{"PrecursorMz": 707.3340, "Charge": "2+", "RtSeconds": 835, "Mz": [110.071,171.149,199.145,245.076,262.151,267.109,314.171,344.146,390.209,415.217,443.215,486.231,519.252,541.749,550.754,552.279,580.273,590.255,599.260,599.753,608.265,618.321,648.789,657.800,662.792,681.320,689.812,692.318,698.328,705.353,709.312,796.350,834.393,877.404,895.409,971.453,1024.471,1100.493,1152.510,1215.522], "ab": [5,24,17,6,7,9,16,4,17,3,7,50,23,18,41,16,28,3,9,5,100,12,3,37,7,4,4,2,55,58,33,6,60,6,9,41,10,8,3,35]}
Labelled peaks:
  262.151 y2
  390.209 y3
  519.252 y4
  618.321 y5
  705.353 y6
  834.393 y7
  971.453 y8
  486.231 y8^2
  1100.493 y9
  550.754 y9^2
  1215.522 y10
  608.265 y10^2
  657.800 y11^2
  199.145 b2
  314.171 b3
  443.215 b4
  580.273 b5
  709.312 b6
  796.350 b7
  895.409 b8
  1152.510 b10
  541.749 y9-18^2
  599.260 y10-18^2
  599.753 y10-17^2
  648.789 y11-18^2
  877.404 b8-18
  171.149 a2
  415.217 a4
  552.279 a5
  681.320 a6
  698.328 p-18^2
  245.076 internal DE
  267.109 internal EH
  344.146 internal VDE
  110.071 Imm-H
Best hit: VVDEHESVEQSR (very high)
PTMs: none
Elemental formula: C57H92N18O24
Order not fixed by the main ion series: S11-R12

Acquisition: Recorded for this sample: run type: standard. Fragmented using HCD. The sample consists of synthetic peptides.